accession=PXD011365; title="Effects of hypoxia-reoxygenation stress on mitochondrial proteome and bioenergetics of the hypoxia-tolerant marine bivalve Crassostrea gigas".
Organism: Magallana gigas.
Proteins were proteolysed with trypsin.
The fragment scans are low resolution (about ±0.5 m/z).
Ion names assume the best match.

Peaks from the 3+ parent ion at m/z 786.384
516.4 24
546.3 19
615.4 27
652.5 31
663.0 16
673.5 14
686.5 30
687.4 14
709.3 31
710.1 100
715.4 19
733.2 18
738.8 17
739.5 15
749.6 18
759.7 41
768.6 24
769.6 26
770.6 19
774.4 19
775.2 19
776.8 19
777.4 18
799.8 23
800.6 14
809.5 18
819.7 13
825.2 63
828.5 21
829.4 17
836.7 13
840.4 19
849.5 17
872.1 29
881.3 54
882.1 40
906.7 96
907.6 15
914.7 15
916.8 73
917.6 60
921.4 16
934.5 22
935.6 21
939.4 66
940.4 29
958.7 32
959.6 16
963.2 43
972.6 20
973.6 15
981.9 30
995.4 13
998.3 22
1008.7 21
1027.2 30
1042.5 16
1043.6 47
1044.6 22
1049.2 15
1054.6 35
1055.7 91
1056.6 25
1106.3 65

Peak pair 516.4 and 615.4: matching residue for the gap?
Here the gap is 99.0, a match for valine (V) with its residue mass of 99.1.

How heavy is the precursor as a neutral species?
By the relation M = (m/z − 1.00728) × 3, M is 2356.130 Da.

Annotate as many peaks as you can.
y12++ = 710.1 | y15++ = 906.7 | b8+ = 939.4 | b19++ = 1106.3 | y14++ = 825.2 | y16++ = 963.2 | y13++ = 759.7 | b9+ = 1054.6 | y11++ = 652.5 | y6+ = 686.5 | b15++ = 872.1 | b8+ M+1 = 940.4 | y5+ = 615.4 | y4+ = 516.4 | b5+ = 546.3 | b7+ = 840.4 | y7+ = 849.5 | y6+ M+1 = 687.4 | b14++ = 836.7

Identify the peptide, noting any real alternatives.
- GM(+15.99)EVIYMVDPIDEYAVQQLK (confidence 0.99)